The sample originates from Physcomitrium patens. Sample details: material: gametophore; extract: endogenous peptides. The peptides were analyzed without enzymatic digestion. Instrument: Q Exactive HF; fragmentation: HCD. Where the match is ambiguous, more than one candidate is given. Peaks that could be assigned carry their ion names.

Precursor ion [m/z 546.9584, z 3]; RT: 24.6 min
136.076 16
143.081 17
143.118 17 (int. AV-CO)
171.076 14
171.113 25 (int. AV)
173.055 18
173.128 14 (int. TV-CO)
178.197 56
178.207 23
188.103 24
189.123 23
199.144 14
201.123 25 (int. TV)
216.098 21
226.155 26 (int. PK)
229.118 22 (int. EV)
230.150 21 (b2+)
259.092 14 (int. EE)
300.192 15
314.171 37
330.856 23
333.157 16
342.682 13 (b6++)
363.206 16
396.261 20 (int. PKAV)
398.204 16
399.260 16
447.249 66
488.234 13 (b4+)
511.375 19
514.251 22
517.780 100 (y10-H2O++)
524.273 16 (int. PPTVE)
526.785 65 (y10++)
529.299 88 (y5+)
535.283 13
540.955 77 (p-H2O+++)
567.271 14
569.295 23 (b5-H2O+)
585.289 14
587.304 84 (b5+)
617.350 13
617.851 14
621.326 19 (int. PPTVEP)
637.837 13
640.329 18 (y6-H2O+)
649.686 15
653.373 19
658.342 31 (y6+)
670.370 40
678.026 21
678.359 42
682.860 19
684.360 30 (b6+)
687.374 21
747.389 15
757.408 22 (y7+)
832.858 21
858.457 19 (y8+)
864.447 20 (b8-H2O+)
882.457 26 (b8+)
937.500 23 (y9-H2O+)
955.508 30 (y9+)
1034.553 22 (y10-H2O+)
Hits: {"TKEEVPPTVEPKAVD": "secure, 99%"}
PTMs: none; Elemental formula: C72H119N17O26; Precursor error: +1.3 ppm; Explained intensity: 55%; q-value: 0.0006; Source protein: Uncharacterized protein (LOC112275815, A9SVQ5); Protein positions: 99-113; Order not shown by the fragments: T1-K2, P11-D15